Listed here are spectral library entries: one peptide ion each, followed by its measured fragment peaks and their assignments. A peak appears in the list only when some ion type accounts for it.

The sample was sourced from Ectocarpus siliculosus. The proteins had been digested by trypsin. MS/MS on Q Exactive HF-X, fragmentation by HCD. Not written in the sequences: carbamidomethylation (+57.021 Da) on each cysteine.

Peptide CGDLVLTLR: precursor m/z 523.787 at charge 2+
86.097 100 L/I immonium
133.043 45 a1+
175.119 51 y1+
218.060 28 b2+
333.087 91 b3+
389.252 24 y3+
502.336 66 y4+
601.404 51 y5+
714.489 23 y6+
829.518 20 y7+
Assignment confidence: 99%

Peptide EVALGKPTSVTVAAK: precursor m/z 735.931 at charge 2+
129.103 54 y1-H2O+
130.087 10 y1-NH3+
147.113 21 y1+
186.124 38 internal GK
201.124 31 a2+
211.108 6 b2-H2O+
218.150 22 y2+
229.119 30 b2+
282.145 22 b3-H2O+
289.187 21 y3+
299.207 12 internal LGK
300.156 69 b3+
385.248 7 a4+
388.256 7 y4+
395.230 7 b4-H2O+
413.241 10 b4+
452.250 5 b5-H2O+
489.305 7 y5+
529.815 5 y11++
533.299 7 b11-H2O++
586.356 10 y12++
621.874 20 y13++
726.926 21 parent-H2O++
855.490 5 y9-H2O+
873.504 100 y9+
1001.601 9 y10+
1058.621 35 y11+
1171.707 7 y12+
1242.745 7 y13+
Assignment confidence: 99%

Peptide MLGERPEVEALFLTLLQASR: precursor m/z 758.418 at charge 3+
175.119 30 y1+
217.136 19 a2+
262.151 20 y2+
333.188 17 y3+
461.247 45 y4+
521.258 18 b9++
556.774 38 b10++
574.331 75 y5+
788.463 100 y7+
901.554 49 y8+
1041.510 20 b9+
1048.619 35 y9+
1112.540 52 b10+
1225.624 62 b11+
1372.695 22 b12+
Assignment confidence: 99%